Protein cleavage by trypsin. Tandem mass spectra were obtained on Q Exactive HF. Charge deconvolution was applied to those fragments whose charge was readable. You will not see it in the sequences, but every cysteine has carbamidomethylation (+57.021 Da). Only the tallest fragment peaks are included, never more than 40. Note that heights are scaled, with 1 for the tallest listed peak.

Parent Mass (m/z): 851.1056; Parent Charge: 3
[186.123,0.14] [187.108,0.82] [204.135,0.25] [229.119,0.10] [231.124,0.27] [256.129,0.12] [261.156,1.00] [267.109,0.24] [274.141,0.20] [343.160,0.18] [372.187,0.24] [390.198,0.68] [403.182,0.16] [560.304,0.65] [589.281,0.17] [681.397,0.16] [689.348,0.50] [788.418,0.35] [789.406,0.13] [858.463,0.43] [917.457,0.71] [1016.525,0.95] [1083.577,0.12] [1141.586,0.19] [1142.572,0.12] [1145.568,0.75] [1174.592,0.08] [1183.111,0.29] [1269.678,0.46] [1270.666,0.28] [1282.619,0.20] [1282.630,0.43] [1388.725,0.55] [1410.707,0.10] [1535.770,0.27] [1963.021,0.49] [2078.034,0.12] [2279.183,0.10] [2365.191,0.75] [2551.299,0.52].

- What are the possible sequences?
  SVSSLDLRPGEKHEVEVEGIEGGK - 99%

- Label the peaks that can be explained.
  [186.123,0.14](y2-H2O) [187.108,0.82](b2) [204.135,0.25](y2) [229.119,0.10](int LD) [231.124,0.27](none) [256.129,0.12](b3-H2O) [261.156,1.00](y3) [267.109,0.24](int HE) [274.141,0.20](b3) [343.160,0.18](b4-H2O) [372.187,0.24](y4-H2O) [390.198,0.68](y4) [403.182,0.16](int SSLD) [560.304,0.65](y6) [589.281,0.17](b6) [681.397,0.16](none) [689.348,0.50](y7) [788.418,0.35](y8) [789.406,0.13](none) [858.463,0.43](b8) [917.457,0.71](y9) [1016.525,0.95](y10) [1083.577,0.12](none) [1141.586,0.19](b11) [1142.572,0.12](none) [1145.568,0.75](y11) [1174.592,0.08](b22²⁺) [1183.111,0.29](y22²⁺) [1269.678,0.46](b12) [1270.666,0.28](none) [1282.619,0.20](none) [1282.630,0.43](y12) [1388.725,0.55](b13-H2O) [1410.707,0.10](y13) [1535.770,0.27](b14) [1963.021,0.49](y18) [2078.034,0.12](y19) [2279.183,0.10](none) [2365.191,0.75](y22) [2551.299,0.52](prec).

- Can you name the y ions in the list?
  y2, y3, y4, y6, y7, y8, y9, y10, y11, y12, y13, y18, y19 and y22.